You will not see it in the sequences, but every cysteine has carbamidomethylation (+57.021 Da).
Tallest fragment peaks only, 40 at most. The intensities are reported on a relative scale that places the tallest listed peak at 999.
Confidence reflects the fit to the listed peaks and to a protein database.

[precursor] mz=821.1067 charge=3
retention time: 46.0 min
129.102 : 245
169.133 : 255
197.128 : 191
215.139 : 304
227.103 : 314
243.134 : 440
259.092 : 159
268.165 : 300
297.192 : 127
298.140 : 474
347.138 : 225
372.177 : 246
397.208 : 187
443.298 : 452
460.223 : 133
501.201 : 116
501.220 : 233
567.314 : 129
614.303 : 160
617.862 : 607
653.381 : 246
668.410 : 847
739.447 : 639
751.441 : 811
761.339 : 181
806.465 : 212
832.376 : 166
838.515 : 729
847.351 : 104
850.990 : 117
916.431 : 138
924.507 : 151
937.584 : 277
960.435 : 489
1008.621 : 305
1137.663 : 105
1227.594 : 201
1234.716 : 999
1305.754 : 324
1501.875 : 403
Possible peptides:
1. IEEELM[Oxidation]AQPVAPEAVVAPQPAKK | 99%
Mods: oxidation on M6 | Elemental formula: C109H181N27O35S | Monoisotopic mass: 2460.2934 Da | Intensity explained: 97% | Backbone bonds with an ion: 16 of 22 | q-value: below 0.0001 | Taxon: Sulfurospirillum multivorans | Precursor neutral mass: 2460.298 Da
Peak annotations:
129.102  y1-H2O+
169.133  internal-PV-CO
197.128  internal-PV
215.139  a2+
227.103  internal-PE
243.134  b2+
259.092  internal-EE
268.165  internal-PVA
297.192  internal-PAK
298.140  internal-APE
347.138  internal-M[Oxidation]AQ
372.177  b3+
397.208  internal-VAPE
443.298  y4+
460.223  internal-LM[Oxidation]AQ
501.220  b4+
567.314  internal-PEAVVA
614.303  b5+
617.862  y12++
653.381  y13++
668.410  y6+
739.447  y7+
751.441  y15++
761.339  b6+
806.465  y16-H2O++
832.376  b7+
838.515  y8+
850.990  y17++
924.507  y18++
937.584  y9+
960.435  b8+
1008.621  y10+
1137.663  y11+
1227.594  b11+
1234.716  y12+
1305.754  y13+
1501.875  y15+

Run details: The study covers Sulfurospirillum multivorans and Sulfurospirillum cavolei NBRC 109482. Experimental condition: material: cells; extract: crude extract, short SDS gel cleanup. The sample was digested using trypsin. The peptide ions were fragmented by HCD; the mass spectrometer was Orbitrap Fusion.